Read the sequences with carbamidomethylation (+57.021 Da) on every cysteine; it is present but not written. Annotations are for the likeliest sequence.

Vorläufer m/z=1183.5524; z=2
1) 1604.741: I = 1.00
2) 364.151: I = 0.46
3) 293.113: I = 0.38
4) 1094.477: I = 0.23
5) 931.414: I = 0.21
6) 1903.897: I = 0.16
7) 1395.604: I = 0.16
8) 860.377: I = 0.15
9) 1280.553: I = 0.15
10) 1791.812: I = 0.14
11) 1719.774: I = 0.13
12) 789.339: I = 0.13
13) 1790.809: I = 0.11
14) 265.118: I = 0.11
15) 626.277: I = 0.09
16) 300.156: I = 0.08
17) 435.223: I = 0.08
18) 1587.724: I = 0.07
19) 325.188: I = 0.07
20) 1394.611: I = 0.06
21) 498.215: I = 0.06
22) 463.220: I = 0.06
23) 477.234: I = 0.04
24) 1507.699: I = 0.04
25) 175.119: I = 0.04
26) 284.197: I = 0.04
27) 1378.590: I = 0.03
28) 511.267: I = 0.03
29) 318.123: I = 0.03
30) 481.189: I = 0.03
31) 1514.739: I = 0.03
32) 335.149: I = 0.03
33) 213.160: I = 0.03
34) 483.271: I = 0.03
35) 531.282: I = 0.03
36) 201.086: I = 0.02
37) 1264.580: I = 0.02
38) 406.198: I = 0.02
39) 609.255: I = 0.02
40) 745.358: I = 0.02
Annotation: y1 = 175.119 | EA internal = 201.086 | VL internal = 213.160 | a2 = 265.118 | AVL internal = 284.197 | b2 = 293.113 | EAV internal = 300.156 | y2-17 = 318.123 | PLN internal = 325.188 | y2 = 335.149 | b3 = 364.151 | a4 = 435.223 | b4 = 463.220 | y3-17 = 481.189 | y3 = 498.215 | PLNW internal = 511.267 | y4-17 = 609.255 | y4 = 626.277 | y5 = 789.339 | y6 = 860.377 | y7 = 931.414 | y8 = 1094.477 | y9 = 1280.553 | y10 = 1394.611 | y11 = 1507.699 | y12-17 = 1587.724 | y12 = 1604.741 | y13 = 1719.774 | y14 = 1790.809 | y14 isotope = 1791.812 | y15 = 1903.897
Best hit: YEAVLADPLNWYAAYQYCR
Confidence: very high, 99%
Modified residues: only the fixed ones
Molecular formula: C110H152N26O31S
Calculated mass: 2365.0838 Da
Bonds covered: 17 of 18
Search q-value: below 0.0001
Residues the ladder does not order: Y1-E2

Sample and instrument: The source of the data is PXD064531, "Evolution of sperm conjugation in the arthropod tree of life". The proteins were cleaved with trypsin. The mass spectrometer was Orbitrap Fusion Lumos.